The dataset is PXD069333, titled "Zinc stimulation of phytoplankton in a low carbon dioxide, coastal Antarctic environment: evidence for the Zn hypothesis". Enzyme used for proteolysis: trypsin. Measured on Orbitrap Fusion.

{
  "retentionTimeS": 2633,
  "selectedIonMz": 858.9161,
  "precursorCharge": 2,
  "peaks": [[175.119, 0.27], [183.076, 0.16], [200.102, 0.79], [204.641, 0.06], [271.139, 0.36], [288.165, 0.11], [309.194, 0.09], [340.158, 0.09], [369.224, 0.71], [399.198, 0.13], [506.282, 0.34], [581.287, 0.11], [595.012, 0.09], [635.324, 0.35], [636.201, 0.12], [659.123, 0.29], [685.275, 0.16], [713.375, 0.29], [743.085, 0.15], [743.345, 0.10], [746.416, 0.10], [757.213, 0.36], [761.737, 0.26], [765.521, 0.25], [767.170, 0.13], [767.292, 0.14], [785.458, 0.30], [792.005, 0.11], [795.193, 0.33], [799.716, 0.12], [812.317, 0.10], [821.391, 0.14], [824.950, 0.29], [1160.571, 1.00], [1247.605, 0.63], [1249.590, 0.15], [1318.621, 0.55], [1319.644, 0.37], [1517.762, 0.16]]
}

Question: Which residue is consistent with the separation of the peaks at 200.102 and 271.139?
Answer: The difference is 71.037, which corresponds to alanine (A), residue mass 71.037.

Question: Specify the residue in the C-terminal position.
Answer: Arginine (R).

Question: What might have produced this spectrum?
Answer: AQAQASPEIADEHPPR (0.99)

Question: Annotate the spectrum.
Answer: 175.12 y1+, 183.08 b2-NH3+, 200.10 b2+, 271.14 b3+, 369.22 y3+, 399.20 b4+, 506.28 y4+, 635.32 y5+, 821.39 y7+, 1160.57 y10+, 1247.61 y11+

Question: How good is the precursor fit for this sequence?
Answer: The m/z should be 858.9186 in theory, so the error is -2.9 ppm.

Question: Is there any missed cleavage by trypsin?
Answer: None.